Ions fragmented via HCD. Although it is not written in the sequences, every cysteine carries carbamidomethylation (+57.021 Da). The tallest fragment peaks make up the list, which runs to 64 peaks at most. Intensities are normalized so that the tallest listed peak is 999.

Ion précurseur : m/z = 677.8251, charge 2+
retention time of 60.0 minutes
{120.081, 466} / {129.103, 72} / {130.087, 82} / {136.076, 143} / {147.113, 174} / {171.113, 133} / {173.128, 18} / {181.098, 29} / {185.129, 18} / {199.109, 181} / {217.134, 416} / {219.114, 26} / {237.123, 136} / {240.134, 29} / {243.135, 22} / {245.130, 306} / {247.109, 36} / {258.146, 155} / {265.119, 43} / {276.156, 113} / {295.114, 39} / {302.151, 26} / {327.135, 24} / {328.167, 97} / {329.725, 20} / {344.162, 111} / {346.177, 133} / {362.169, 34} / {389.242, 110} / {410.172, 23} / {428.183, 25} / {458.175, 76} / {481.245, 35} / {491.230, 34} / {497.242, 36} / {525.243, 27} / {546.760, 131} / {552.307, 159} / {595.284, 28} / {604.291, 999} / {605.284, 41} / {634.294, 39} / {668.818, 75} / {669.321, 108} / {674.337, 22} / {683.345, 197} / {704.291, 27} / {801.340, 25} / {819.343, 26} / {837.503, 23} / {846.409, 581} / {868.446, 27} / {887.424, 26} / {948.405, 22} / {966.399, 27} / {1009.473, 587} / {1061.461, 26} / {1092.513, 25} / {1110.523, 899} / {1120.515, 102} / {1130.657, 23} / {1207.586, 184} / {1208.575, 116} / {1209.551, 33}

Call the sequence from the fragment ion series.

Precursor neutral mass is 1353.636 Da (m/z 677.8251, charge state 2+).

Take water plus a proton (19.018) as the start and read the y series from the C-terminus:
y1 147.113: +128.095 = K
y2 276.156: +129.043 = E
y3 389.242: +113.086 = L/I
y4 552.307: +163.065 = Y
y5 683.345: +131.038 = M
y6 846.409: +163.064 = Y
y7 1009.473: +163.064 = Y
y8 1110.523: +101.050 = T
y9 1207.586: +97.063 = P
Going from the last y ion to the whole peptide (MH+): 147.06 = F

Reading from the N-terminal end, the b series starts at a proton (1.007):
b2 245.130: +244.123 = perhaps F + P, or L/I + M (order unknown)
b3 346.177: +101.047 = T

Calculated mass 1353.632 Da; matched peptide FPTYYMYLEK. The masses do not tell L from I, so that choice is not read from the ladders.

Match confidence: very high
Fragment matches:
604.291  y_9++
1110.523  y_8
1009.473  y_7
846.409  y_6
120.081  immonium F
217.134  a_2
245.130  b_2
683.345  y_5
1207.586  y_9
199.109  internal-PT
147.113  y_1
552.307  y_4
258.146  y_2-H2O
136.076  immonium Y
237.123  internal-TY-CO
171.113  internal-PT-CO
346.177  b_3
546.760  y_8-H2O++
276.156  y_2
344.162  internal-PTY-H2O
389.242  y_3
669.321  precursor-H2O++ M+1
328.167  b_3-H2O
130.087  y_1-NH3
458.175  internal-YYM
668.818  precursor-H2O++
129.103  y_1-H2O
265.119  internal-TY
295.114  internal-YM
247.109  internal-TY-H2O
362.169  internal-PTY
491.230  b_4-H2O
181.098  internal-PT-H2O
595.284  y_9-H2O++
819.343  internal-PTYYMY
1092.513  y_8-H2O
428.183  internal-TYY
327.135  internal-YY
410.172  internal-TYY-H2O
243.135  internal-LE
948.405  b_7-H2O